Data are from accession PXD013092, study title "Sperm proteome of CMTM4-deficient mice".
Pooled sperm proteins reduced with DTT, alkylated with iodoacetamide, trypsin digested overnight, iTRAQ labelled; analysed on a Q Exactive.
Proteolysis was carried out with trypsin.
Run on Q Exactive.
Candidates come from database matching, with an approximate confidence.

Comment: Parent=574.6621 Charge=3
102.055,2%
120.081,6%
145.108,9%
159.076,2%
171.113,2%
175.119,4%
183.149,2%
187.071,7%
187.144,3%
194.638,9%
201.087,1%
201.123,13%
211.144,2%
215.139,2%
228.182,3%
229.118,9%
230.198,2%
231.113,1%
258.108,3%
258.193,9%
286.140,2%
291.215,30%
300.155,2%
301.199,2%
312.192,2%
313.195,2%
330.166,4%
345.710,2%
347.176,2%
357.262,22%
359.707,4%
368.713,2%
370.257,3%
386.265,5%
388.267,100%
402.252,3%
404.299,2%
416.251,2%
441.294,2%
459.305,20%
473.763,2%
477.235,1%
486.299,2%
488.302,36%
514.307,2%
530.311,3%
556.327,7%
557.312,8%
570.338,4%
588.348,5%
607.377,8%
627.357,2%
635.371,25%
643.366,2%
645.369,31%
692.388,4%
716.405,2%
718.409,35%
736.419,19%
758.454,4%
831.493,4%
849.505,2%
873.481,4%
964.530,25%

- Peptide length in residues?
  Peptide length = 13 residues.

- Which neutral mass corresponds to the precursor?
  1720.964 Da, which is the difference m/z − 1.00728 multiplied by 3.

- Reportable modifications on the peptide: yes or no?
  Yes, specifically an iTRAQ 4-plex tag on the N-terminus and an iTRAQ 4-plex tag on K13.

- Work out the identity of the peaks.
  291.22 [y1], 388.27 [y2], 194.64 [y2 2+], 459.31 [y3], 588.35 [y4], 645.37 [y5], 758.45 [y6], 873.48 [y7], 258.19 [b1], 357.26 [b2], 488.30 [b3], 635.37 [b4], 736.42 [b5], 849.51 [b6], 964.53 [b7], 370.26 [y2-H2O], 441.29 [y3-H2O], 570.34 [y4-H2O], 627.36 [y5-H2O], 718.41 [b5-H2O], 831.49 [b6-H2O], 230.20 [a1], 607.38 [a4], 159.08 [internal-GE-CO], 171.11 [internal-IG], 187.07 [internal-GE], 187.14 [internal-TI-CO], 201.09 [internal-EA], 201.12 [internal-ID-CO], 215.14 [internal-TI], 229.12 [internal-ID], 258.11 [internal-GEA], 286.14 [internal-DIG], 300.16 [internal-IGE], 330.17 [internal-TID], 477.24 [internal-FTID], 102.06 [immonium E], 120.08 [immonium F], 145.11 [tag ion]

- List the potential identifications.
  [+144.1021]-IVMFTIDIGEAPK[+144.1021]
Estimated confidence: 99%